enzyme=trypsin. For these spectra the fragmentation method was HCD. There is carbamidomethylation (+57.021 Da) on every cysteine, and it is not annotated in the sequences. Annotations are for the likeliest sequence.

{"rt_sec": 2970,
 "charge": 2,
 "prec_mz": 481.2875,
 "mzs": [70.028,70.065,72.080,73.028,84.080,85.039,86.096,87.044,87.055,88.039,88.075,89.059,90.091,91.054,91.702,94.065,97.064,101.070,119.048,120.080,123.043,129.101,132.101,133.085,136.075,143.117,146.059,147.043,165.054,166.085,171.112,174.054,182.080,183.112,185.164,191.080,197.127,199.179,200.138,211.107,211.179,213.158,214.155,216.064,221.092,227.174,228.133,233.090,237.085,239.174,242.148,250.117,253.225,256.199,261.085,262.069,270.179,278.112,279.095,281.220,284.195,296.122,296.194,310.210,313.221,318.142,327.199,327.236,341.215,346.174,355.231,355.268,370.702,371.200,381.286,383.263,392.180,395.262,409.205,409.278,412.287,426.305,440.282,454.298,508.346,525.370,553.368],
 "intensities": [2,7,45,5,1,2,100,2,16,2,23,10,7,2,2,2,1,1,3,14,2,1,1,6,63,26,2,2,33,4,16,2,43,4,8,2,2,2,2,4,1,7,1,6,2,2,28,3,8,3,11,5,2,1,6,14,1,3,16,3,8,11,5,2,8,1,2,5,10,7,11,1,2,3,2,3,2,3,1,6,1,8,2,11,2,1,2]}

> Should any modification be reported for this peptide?
None.

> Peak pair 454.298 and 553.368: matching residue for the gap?
Gap of 99.070 observed, consistent with residue mass 99.068 for valine (V).

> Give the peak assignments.
- imm. V, 72.080
- imm. L/I, 86.096
- imm. N, 87.055
- imm. Y, 136.075
- a2, 143.117
- b2, 171.112
- y1, 182.080
- int(LV-CO), 185.164
- int(LL-CO), 199.179
- a3, 200.138
- int(LV), 213.158
- int(LL), 227.174
- b3, 228.133
- int(AGL), 242.148
- y2-H2O, 278.112
- y2-NH3, 279.095
- int(GLL), 284.195
- y2, 296.122
- a4, 313.221
- int(VLN), 327.199
- b4, 341.215
- int(AGLL), 355.231
- int(GLLV), 383.263
- y3-NH3, 392.180
- y3, 409.205
- a5, 426.305
- int(LVLN), 440.282
- b5, 454.298
- a6, 525.370
- b6, 553.368

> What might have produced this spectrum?
VAGLLVLNY, probability 99%

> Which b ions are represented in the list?
b2, b3, b4, b5 and b6.